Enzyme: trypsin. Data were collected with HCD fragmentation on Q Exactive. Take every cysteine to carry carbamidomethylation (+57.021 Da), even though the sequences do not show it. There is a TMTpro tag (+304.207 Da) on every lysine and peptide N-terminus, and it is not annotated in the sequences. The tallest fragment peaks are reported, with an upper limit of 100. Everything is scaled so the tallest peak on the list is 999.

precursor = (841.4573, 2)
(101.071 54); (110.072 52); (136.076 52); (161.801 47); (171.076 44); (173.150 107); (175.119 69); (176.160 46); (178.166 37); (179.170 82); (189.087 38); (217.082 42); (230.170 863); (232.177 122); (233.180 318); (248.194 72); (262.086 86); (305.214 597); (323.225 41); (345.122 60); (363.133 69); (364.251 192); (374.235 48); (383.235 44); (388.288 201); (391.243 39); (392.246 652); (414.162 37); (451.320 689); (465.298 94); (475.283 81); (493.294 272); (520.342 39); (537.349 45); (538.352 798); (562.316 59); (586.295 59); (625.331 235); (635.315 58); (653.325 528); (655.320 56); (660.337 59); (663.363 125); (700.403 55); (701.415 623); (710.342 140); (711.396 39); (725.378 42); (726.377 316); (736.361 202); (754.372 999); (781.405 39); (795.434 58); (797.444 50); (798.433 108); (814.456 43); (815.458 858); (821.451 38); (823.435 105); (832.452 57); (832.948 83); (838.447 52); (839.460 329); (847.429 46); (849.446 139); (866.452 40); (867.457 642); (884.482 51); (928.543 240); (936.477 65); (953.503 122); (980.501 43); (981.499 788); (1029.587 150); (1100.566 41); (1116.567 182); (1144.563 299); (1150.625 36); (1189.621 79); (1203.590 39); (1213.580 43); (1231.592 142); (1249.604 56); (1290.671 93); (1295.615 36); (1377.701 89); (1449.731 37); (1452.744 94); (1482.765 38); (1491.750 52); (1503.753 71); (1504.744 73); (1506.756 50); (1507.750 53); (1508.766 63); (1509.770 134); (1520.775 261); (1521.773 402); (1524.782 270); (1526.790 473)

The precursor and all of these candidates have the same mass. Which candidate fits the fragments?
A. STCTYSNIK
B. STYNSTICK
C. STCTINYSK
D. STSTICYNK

Answer: C
Per candidate, the matched b and y ions number 10 for A, 6 for B, 16 for C and 6 for D.

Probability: 99%
Interpreted peaks: immonium Y = 136.076; TC internal = 262.086; cleaved tag = 305.214; TCT-H2O internal = 345.122; TCT internal = 363.133; a1 = 364.251; b1 = 392.246; y1 = 451.320; a2 = 465.298; b2-H2O = 475.283; b2 = 493.294; y2-H2O = 520.342; y2 = 538.352; a3 = 625.331; b3-H2O = 635.315; b3 = 653.325; y3 = 701.415; a4 = 726.377; b4-H2O = 736.361; b4 = 754.372; y4-H2O = 797.444; y4-NH3 = 798.433; y4 = 815.458; p-H2O++ = 832.452; p-NH3++ = 832.948; a5 = 839.460; b5-H2O = 849.446; b5 = 867.457; y5 = 928.543; a6 = 953.503; b6 = 981.499; y6 = 1029.587; a7 = 1116.567; b7 = 1144.563; y7 = 1189.621; b8-H2O = 1213.580; b8 = 1231.592; y8 = 1290.671